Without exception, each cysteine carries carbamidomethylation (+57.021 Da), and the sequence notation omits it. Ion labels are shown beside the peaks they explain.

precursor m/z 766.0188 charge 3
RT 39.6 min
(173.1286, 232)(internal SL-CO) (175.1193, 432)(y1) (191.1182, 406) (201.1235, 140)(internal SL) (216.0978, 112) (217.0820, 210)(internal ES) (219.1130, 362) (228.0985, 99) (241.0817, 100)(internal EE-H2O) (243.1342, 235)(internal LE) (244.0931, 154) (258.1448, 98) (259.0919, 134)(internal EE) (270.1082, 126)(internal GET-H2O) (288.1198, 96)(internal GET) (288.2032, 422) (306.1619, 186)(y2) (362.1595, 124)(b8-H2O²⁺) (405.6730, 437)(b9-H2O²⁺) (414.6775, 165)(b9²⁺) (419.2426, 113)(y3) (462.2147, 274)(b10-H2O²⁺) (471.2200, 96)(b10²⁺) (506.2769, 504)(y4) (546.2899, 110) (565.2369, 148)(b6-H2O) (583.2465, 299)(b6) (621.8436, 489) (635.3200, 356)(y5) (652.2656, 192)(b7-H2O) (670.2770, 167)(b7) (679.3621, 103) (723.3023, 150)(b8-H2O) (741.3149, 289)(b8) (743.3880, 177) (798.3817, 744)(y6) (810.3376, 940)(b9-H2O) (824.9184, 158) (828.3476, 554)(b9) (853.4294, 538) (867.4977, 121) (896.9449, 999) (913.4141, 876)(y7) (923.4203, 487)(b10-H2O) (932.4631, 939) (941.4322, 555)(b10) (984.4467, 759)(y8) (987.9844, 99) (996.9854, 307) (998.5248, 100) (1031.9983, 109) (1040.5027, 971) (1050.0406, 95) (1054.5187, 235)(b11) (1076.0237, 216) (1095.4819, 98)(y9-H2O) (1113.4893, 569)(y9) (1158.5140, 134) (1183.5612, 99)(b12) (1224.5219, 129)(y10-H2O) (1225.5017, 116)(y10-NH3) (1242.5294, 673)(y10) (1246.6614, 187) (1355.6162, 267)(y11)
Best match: HGETSASASLLEEADYESLMR
Probability correct: 0.99
Chemical formula: C95H150N26O38S | Calculated mass: 2295.0325 Da | Precursor error: +0.9 ppm | Share of listed intensity explained: 62% | Bonds covered: 15 of 20 | Neutral mass: 2295.035 Da | Residues whose order the peaks leave open: H1-A6

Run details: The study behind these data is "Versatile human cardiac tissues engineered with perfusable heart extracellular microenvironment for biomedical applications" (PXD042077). The sample was prepared from Sus scrofa domesticus. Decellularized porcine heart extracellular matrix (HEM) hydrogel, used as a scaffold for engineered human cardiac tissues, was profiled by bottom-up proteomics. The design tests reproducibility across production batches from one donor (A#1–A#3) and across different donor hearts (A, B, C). The sample: material: decellularized heart extracellular matrix hydrogel. Proteins were cut into peptides with trypsin. MS2 spectra: HCD, acquired on Q Exactive HF.